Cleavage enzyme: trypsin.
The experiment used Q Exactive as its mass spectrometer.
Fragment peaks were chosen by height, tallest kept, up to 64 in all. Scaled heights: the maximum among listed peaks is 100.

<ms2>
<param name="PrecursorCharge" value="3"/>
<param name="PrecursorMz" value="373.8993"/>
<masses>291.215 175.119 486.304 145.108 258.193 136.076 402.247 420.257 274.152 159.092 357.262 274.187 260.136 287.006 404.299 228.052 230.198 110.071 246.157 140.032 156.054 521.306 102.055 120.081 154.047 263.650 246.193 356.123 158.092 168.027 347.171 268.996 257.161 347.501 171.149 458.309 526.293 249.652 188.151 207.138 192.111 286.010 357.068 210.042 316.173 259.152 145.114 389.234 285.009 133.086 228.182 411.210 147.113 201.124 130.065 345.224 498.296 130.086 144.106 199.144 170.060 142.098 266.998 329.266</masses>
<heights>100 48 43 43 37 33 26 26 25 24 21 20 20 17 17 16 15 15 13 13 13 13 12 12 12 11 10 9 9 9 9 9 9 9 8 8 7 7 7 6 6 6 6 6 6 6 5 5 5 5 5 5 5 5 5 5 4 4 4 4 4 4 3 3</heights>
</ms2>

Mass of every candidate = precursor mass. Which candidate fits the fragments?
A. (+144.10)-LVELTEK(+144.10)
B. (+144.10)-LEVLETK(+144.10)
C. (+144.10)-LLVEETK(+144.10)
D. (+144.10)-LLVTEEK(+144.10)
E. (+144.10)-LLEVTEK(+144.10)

A, which is (+144.10)-LVELTEK(+144.10).

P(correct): 95%
Interpreted peaks: 102.06 (Imm-E), 145.11 (whole tag), 230.20 (a1), 258.19 (b1), 274.19 (y1-17), 291.22 (y1), 329.27 (a2), 357.26 (b2), 402.25 (y2-18), 420.26 (y2), 458.31 (a3), 486.30 (b3), 521.31 (y3)